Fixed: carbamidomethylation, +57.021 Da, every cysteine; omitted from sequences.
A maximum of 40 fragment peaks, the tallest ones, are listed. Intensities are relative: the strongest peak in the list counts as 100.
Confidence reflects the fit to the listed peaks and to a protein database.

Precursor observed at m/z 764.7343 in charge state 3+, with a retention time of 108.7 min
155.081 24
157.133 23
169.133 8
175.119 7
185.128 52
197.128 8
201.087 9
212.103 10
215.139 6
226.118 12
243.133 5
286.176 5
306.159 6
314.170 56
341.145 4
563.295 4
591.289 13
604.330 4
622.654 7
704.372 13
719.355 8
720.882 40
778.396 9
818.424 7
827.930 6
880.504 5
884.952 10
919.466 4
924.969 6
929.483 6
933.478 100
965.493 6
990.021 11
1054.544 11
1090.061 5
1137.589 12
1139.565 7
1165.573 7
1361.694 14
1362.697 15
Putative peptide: LAELPNVDFRPGTATSSLFTR
Certainty: 0.99
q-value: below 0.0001 | Organism: Ruegeria pomeroyi
Interpreted peaks:
a2+	157.133
y1+	175.119
b2+	185.128
int(AE)	201.087
int(PN)	212.103
int(EL-CO)	215.139
int(EL)	243.133
a3+	286.176
b3+	314.170
y13++	720.882
y14++	778.396
y15++	827.930
y16++	884.952
y17-NH3++	924.969
y17++	933.478
y18++	990.021
y19++	1054.544
y20++	1090.061
y11+	1137.589
Apparently also in the isolation window: GPAPENLHIPVAEFVDENTIK [z=3] - b2+ 155.081, b3+ 226.118, y5+ 604.330, y6+ 719.355, y7+ 818.424, b9+ 929.483, y8+ 965.493, y10+ 1165.573, y12+ 1361.694

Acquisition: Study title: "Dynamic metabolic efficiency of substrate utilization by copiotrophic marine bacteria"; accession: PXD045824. Species listed for the study: Alteromonas macleodii and Ruegeria pomeroyi DSS-3. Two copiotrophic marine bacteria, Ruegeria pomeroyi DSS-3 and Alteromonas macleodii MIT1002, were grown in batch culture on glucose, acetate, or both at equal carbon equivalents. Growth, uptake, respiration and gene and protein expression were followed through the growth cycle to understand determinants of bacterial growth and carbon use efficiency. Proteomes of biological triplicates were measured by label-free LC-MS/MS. Experimental condition: strain: DSS-3; material: cells; medium: glucose + acetate. The protease here was trypsin. Acquisition was done on Orbitrap Fusion.